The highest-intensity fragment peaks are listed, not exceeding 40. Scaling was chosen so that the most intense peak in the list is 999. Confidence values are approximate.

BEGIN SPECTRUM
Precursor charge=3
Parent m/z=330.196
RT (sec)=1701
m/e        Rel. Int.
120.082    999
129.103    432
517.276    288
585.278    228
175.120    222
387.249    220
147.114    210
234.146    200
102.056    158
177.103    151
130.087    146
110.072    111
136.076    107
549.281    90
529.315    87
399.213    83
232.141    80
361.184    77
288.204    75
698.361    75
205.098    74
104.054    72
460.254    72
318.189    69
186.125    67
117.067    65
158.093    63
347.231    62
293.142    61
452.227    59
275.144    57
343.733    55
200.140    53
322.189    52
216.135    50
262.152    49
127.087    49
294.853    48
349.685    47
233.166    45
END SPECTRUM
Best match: AKIEAELSK
Estimated confidence: 90%
PTMs: none
Intensity explained: 25%
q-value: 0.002
Protein's organism: Candida albicans
Measured neutral mass: 987.566 Da
Residues whose order the peaks leave open: A1-K2, I3-E6
Peak labels:
102.06  imm. E
129.10  y1-H2O
130.09  y1-NH3
147.11  y1
200.14  b2
216.14  y2-H2O
234.15  y2
347.23  y3

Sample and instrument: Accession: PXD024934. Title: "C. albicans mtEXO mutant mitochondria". Organism(s): Candida albicans. Recorded for this sample: material: isolated mitochondria; extract: FASP trypsin digest. The sample was digested using trypsin. The mass spectrometer used was LTQ Orbitrap Elite, with HCD as the fragmentation method.